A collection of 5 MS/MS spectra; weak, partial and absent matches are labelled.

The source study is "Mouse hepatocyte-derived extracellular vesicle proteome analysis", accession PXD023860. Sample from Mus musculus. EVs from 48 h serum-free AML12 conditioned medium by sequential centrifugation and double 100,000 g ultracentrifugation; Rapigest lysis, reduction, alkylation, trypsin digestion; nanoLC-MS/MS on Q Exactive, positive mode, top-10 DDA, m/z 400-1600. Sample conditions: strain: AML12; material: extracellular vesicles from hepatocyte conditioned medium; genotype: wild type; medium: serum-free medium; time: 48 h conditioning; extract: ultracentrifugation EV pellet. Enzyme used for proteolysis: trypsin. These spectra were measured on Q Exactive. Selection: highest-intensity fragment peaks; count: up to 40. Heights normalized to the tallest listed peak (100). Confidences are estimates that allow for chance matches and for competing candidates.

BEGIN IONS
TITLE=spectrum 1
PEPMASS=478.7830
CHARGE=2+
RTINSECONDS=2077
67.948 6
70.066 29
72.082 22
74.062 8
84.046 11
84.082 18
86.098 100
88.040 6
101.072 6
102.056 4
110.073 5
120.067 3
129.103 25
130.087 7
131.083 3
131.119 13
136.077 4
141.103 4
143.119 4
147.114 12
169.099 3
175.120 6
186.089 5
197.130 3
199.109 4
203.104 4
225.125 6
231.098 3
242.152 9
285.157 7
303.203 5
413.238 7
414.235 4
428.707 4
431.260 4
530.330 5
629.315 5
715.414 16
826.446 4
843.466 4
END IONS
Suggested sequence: IQNAVQGVK
P(correct): 0.99
Error: +6.6 ppm; Protein: Clusterin (Clu, Q06890); Protein's organism: Mus musculus; Precursor neutral mass: 955.551 Da
Interpreted peaks:
| m/z | ion |
|---|---|
| 147.114 | y1 |
| 303.203 | y3 |
| 431.260 | y4 |
| 530.330 | y5 |
| 715.414 | y7 |
| 843.466 | y8 |
| 242.152 | b2 |
| 129.103 | y1-H2O |
| 130.087 | y1-NH3 |
| 414.235 | y4-NH3 |
| 826.446 | y8-NH3 |
| 225.125 | b2-NH3 |
| 186.089 | internal NA |
| 285.157 | internal NAV |
| 72.082 | immonium V |
| 84.046 | immonium Q-NH3 |
| 84.082 | immonium K-NH3 |
| 86.098 | immonium L/I |
| 101.072 | immonium Q |

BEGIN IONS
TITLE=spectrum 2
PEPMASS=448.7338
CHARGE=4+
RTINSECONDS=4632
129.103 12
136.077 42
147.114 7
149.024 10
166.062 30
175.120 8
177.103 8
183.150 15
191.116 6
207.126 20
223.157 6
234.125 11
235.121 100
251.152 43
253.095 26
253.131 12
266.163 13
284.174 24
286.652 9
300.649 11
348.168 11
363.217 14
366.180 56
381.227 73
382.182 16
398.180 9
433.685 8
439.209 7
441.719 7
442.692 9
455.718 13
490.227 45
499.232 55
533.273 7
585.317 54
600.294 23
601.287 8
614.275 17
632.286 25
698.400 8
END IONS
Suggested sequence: LHDPHYFSPIGFPHK
P(correct): 0.99
Error: +9.4 ppm; Protein: Clusterin (Clu, Q06890); Protein's organism: Mus musculus; Precursor neutral mass: 1790.906 Da
Interpreted peaks:
| m/z | ion |
|---|---|
| 147.114 | y1 |
| 284.174 | y2 |
| 381.227 | y3 |
| 191.116 | y3++ |
| 585.317 | y5 |
| 698.400 | y6 |
| 251.152 | b2 |
| 366.180 | b3 |
| 600.294 | b5 |
| 300.649 | b5++ |
| 382.182 | b6++ |
| 455.718 | b7++ |
| 499.232 | b8++ |
| 129.103 | y1-H2O |
| 266.163 | y2-H2O |
| 363.217 | y3-H2O |
| 348.168 | b3-H2O |
| 490.227 | b8-H2O++ |
| 223.157 | a2 |
| 207.126 | internal PH-CO |
| 235.121 | internal PH |
| 253.095 | internal HD |
| 439.209 | internal GFPH |
| 632.286 | internal PHYFS |
| 136.077 | immonium Y |

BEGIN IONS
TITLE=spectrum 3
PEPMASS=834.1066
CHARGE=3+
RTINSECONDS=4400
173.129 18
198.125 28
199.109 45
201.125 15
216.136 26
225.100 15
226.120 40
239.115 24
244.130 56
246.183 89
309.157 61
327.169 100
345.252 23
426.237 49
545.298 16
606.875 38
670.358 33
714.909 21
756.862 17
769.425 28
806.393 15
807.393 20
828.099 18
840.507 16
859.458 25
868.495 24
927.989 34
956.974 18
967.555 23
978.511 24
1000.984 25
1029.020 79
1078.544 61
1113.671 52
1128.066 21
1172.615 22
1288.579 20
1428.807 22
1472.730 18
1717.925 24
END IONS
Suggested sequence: (cam)-VSTVTTHSSDSEVPSRVTEVVVK
P(correct): 0.85
Other possibilities: something unlisted (prob. 0.15)
Error: +6.5 ppm; Protein: Clusterin (Clu, Q06890); Protein's organism: Mus musculus; Precursor neutral mass: 2499.298 Da
Interpreted peaks:
| m/z | ion |
|---|---|
| 246.183 | y2 |
| 345.252 | y3 |
| 173.129 | y3++ |
| 1113.671 | y10 |
| 606.875 | y11++ |
| 1428.807 | y13 |
| 714.909 | y13++ |
| 1717.925 | y16 |
| 859.458 | y16++ |
| 927.989 | y17++ |
| 978.511 | y18++ |
| 1172.615 | y22++ |
| 244.130 | b2 |
| 545.298 | b5 |
| 1288.579 | b12 |
| 1078.544 | b20++ |
| 1128.066 | b21++ |
| 226.120 | b2-H2O |
| 327.169 | b3-H2O |
| 426.237 | b4-H2O |
| 216.136 | a2 |
| 828.099 | precursor-H2O+++ |
| 201.125 | internal TV |
| 225.100 | internal HS |
| 239.115 | internal TH |
| 670.358 | internal PSRVTE |

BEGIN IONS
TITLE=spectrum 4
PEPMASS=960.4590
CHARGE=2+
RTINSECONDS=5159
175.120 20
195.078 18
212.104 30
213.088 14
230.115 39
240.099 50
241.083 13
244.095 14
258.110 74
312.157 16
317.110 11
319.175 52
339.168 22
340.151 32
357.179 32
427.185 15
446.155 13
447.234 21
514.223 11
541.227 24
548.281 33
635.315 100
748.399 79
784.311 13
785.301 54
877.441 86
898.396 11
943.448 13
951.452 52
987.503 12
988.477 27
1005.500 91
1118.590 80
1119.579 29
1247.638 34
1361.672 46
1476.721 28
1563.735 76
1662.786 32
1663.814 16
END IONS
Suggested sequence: QEVSDNELQELSTQGSR
P(correct): 0.99
Error: +8.7 ppm; Protein: Clusterin (Clu, Q06890); Protein's organism: Mus musculus; Precursor neutral mass: 1918.903 Da
Interpreted peaks:
| m/z | ion |
|---|---|
| 175.120 | y1 |
| 319.175 | y3 |
| 447.234 | y4 |
| 548.281 | y5 |
| 635.315 | y6 |
| 748.399 | y7 |
| 877.441 | y8 |
| 1005.500 | y9 |
| 1118.590 | y10 |
| 1247.638 | y11 |
| 1361.672 | y12 |
| 1563.735 | y14 |
| 258.110 | b2 |
| 357.179 | b3 |
| 988.477 | y9-NH3 |
| 240.099 | b2-H2O |
| 241.083 | b2-NH3 |
| 339.168 | b3-H2O |
| 340.151 | b3-NH3 |
| 427.185 | b4-NH3 |
| 541.227 | b5-H2O |
| 784.311 | b7-H2O |
| 785.301 | b7-NH3 |
| 230.115 | a2 |
| 951.452 | precursor-H2O++ |
| 244.095 | internal NE |
| 317.110 | internal SDN |
| 446.155 | internal SDNE |

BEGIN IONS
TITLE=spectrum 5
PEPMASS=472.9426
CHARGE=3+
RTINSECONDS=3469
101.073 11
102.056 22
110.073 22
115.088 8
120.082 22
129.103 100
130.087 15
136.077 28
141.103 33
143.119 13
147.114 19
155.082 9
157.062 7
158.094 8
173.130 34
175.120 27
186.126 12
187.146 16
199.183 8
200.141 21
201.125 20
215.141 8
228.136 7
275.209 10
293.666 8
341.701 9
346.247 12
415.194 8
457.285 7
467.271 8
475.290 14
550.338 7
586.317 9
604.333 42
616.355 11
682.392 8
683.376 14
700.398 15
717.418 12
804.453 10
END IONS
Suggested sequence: (cam)-KSLLNSLEEAKK
P(correct): 0.70
Other possibilities: K(cam)SLLNSLEEAKK (prob. 0.20)
Protein: Clusterin (Clu, Q06890); Protein's organism: Mus musculus; Precursor neutral mass: 1415.806 Da
Interpreted peaks (top candidate):
| m/z | ion |
|---|---|
| 147.114 | y1 |
| 275.209 | y2 |
| 346.247 | y3 |
| 475.290 | y4 |
| 604.333 | y5 |
| 717.418 | y6 |
| 804.453 | y7 |
| 616.355 | y11++ |
| 186.126 | b1 |
| 700.398 | b6 |
| 129.103 | y1-H2O |
| 130.087 | y1-NH3 |
| 457.285 | y4-H2O |
| 586.317 | y5-H2O |
| 293.666 | y5-H2O++ |
| 682.392 | b6-H2O |
| 683.376 | b6-NH3 |
| 341.701 | b6-H2O++ |
| 467.271 | precursor-NH3+++ |
| 102.056 | immonium E |